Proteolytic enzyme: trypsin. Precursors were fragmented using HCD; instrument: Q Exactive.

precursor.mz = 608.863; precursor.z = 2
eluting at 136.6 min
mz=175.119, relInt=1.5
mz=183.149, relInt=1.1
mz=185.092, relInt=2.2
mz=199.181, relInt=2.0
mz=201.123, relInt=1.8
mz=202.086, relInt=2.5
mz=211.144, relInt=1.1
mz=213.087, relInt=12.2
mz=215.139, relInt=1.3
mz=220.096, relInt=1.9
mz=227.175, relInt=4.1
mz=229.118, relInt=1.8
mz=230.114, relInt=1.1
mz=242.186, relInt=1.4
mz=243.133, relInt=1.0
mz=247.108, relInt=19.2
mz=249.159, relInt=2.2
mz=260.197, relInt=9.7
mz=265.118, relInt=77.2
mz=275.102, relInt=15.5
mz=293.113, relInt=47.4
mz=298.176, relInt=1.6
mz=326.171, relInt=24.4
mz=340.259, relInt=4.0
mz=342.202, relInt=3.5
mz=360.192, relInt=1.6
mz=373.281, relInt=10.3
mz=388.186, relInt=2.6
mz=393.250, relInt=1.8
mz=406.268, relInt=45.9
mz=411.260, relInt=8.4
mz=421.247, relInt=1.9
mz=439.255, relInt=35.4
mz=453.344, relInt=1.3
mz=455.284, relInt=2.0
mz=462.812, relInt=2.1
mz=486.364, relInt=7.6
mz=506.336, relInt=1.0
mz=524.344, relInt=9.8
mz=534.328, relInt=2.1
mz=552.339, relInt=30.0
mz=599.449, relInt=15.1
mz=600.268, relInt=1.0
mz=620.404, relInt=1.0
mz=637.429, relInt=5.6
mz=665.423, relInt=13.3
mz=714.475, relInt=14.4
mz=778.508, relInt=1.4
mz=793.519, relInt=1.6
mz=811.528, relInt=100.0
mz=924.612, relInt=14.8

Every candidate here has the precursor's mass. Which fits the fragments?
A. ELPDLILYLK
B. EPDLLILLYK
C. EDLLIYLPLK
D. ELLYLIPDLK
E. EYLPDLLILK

E = EYLPDLLILK. Matching the b and y ions to the spectrum gives 2 for A, 0 for B, 1 for C, 2 for D and 10 for E.

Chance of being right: 99%
Fragment ions: y7 (811.528) | a2 (265.118) | b2 (293.113) | y7²⁺ (406.268) | internal LPDL (439.255) | internal PDLLI (552.339) | internal LPD (326.171) | b2-H2O (275.102) | y5 (599.449) | y8 (924.612) | y6 (714.475) | internal PDLLIL (665.423) | internal PD (213.087) | y3 (373.281) | y2 (260.197) | y4 (486.364) | internal LL (227.175) | internal LLI (340.259) | internal DLL (342.202) | b3-H2O (388.186) | internal PD-CO (185.092) | y8²⁺ (462.812) | internal DLLI (455.284) | internal LL-CO (199.181) | internal DL (229.118) | internal DL-CO (201.123) | y7-H2O (793.519) | y2-H2O (242.186) | internal LLIL (453.344) | internal LP (211.144) | internal LP-CO (183.149) | b5-H2O (600.268)